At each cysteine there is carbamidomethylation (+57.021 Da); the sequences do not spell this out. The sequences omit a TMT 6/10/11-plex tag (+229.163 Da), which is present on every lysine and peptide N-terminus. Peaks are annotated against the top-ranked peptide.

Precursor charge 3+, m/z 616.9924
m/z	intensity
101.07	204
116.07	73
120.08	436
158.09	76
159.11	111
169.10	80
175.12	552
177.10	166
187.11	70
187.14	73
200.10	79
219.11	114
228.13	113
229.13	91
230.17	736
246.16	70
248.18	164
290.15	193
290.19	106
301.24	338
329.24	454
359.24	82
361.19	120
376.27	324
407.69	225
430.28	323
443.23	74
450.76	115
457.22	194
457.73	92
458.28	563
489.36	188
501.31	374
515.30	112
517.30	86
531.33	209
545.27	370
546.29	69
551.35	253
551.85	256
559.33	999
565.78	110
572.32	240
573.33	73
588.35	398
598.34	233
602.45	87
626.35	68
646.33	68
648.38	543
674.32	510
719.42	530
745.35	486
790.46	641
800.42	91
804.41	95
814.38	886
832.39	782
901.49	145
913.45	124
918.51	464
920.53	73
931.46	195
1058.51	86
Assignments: 101.07 (immonium Q), 120.08 (immonium F), 158.09 (y1-NH3), 159.11 (internal SV-CO), 169.10 (internal SV-H2O), 175.12 (y1), 187.11 (internal SV), 200.10 (internal QA), 219.11 (internal AF), 228.13 (internal VQ), 229.13 (y2-NH3), 230.17 (cleaved tag), 246.16 (y2), 290.15 (internal AAF), 359.24 (y3), 361.19 (internal AAFA), 501.31 (y5), 545.27 (b3), 646.33 (a4), 648.38 (y6), 674.32 (b4), 719.42 (y7), 745.35 (b5), 790.46 (y8), 814.38 (b6-H2O), 832.39 (b6), 901.49 (y9-NH3), 913.45 (b7-H2O), 918.51 (y9), 931.46 (b7)
Peptide call: EADEASVQAAFAAIAR
How sure: confident
Lower-ranked matches: n/a
Modifications: only the fixed ones
Protein: Uncharacterized protein (D0Y83_00065, A0A5P6N776)
Species: Qipengyuania flava
Observed mass: 1847.955 Da

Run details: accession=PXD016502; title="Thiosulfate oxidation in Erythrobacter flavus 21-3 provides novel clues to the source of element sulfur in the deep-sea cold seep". The material is from Qipengyuania flava. Experimental condition: strain: 21-3; genome: CP032228; material: cells; genotype: wild type; medium: 2216E marine broth in artificial seawater. Protease: trypsin. MS/MS on Q Exactive Plus, fragmentation by HCD.